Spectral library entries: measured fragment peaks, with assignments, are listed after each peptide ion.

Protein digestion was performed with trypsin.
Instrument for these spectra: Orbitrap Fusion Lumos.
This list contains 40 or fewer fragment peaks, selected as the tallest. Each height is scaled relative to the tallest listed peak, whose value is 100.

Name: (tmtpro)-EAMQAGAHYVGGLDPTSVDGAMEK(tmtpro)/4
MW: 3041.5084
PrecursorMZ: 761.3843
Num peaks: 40
159.112 4
175.118 5
181.096 4
226.822 31
244.091 3 internal DGA
250.117 5
268.128 5
388.285 4
434.256 3 b1+
451.320 31 y1+
500.234 5 internal PTSVD
505.292 4 b2+
536.779 3
550.777 23 b8++
562.354 7 y2-H2O+
580.362 36 y2+
618.308 5
632.308 25 b9++
657.985 3
681.844 24 b10++
683.334 10
711.405 23 y3+
738.863 16 b12++
739.369 20 b12++ 13C
752.874 18
781.409 7
795.407 14 b13++
835.431 3 b5+
839.463 9 y5+
840.456 3
852.919 100 b14++
870.408 3
942.963 4 b16-H2O++
951.962 4 b16++
954.488 9 y6+
963.486 10 b7+
986.481 9 b17-H2O++
1100.542 5 b8+
1347.645 4
2981.131 6
Probability correct: 99%

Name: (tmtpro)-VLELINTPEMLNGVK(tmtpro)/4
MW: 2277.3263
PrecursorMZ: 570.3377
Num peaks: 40
183.149 6
188.102 3 internal NT-CO
199.107 5 internal TP
216.098 5 internal NT
226.118 3
226.821 36
227.102 15 internal PE
228.134 4 internal IN
268.129 4
305.214 5 cleaved tag
323.709 4
328.149 3 internal TPE
358.142 13 internal PEM
376.288 4 a1+
404.282 21 b1+
425.164 3
450.318 6
451.319 100 y1+
471.225 5 internal PEML
517.365 14 b2+
544.338 5
550.388 8 y2+
596.338 4 y8++
607.409 17 y3+
618.413 3 a3+
642.291 4 internal PEMLNG
645.410 4
646.409 78 b3+
648.378 10
686.417 6
696.334 4
704.425 4 y4-NH3+
721.453 15 y4+
731.500 3 a4+
758.489 4
759.492 64 b4+
834.535 5 y5+
872.576 22 b5+
986.621 7 b6+
1087.667 4 b7+
Probability correct: 99%

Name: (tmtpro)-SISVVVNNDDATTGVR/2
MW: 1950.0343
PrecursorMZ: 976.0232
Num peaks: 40
175.118 10 y1+
226.810 16
226.826 100
392.247 38 b1+
477.337 8 a2+
487.319 7 b2-H2O+
505.330 26 b2+
592.359 32 b3+
604.339 78 y6+
663.433 13 a4+
673.418 12 b4-H2O+
691.429 36 b4+
719.366 51 y7+
745.453 10
790.496 35 b5+
884.312 9
889.565 18 b6+
967.519 24 precursor-NH3++
1045.455 7 y10-NH3+
1062.477 11 y10+
1063.483 14 y10+ 13C
1161.551 17 y11+
1162.550 24 y11+ 13C
1260.620 19 y12+
1261.620 23 y12+ 13C
1348.691 7
1359.698 8 y13+
1360.694 11 y13+ 13C
1446.722 11 y14+
1447.711 32
1559.799 10 y15+
1560.804 25
1647.822 7
1772.887 14
1779.892 14
1789.898 22
1790.905 87
1794.911 20
1795.922 25
1796.914 84
Probability correct: 99%

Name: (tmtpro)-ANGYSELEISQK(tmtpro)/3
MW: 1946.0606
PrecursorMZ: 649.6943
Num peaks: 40
136.076 19 Y immonium
215.139 8 internal EL-CO
217.082 9 internal SE
226.813 31
226.829 35
230.170 9
243.134 15 internal EL
288.118 9
305.214 12 cleaved tag
332.690 7
333.184 9
355.694 13
376.252 9 b1+
388.287 8
390.205 17
399.209 13
451.320 94 y1+
454.726 24
490.294 9 b2+
547.315 42 b3+
562.353 20 y2-NH3+
576.367 7
579.379 33 y2+
585.310 10
640.888 9
666.410 98 y3+
682.386 13 a4+
709.381 11
709.881 12
710.379 61 b4+
779.401 26 b5-H2O+
779.496 26 y4+
781.423 9
797.414 20 b5+
908.444 10 b6-H2O+
908.541 8 y5+
926.454 100 b6+
1012.492 7
1039.541 16 b7+
1168.577 25 b8+
Probability correct: 99%

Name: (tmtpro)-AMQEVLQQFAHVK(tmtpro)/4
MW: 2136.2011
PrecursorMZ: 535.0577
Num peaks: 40
110.071 9 H immonium
167.055 8
225.042 8
226.821 41
239.094 14
241.081 7
241.092 6
242.149 13 internal LQ
257.124 11 internal QQ
299.061 14
305.214 8 cleaved tag
318.178 10
344.227 24 y3++
348.255 9 a1+
370.207 10 internal LQQ
376.251 100 b1+
379.745 11 y4++
382.699 7
387.164 10
436.255 15
451.319 71 y1+
453.279 14 y5++
479.297 8 a2+
507.291 91 b2+
517.312 15 y6++
524.318 24
550.387 55 y2+
572.331 20
572.826 35 y7-NH3++
581.338 14 y7++
635.349 63 b3+
637.879 44 y8++
687.451 43 y3+
687.912 8
736.396 13 a4+
747.367 12 b4-NH3+
758.483 26 y4+
764.391 91 b4+
863.461 15 b5+
905.552 13 y5+
Probability correct: 99%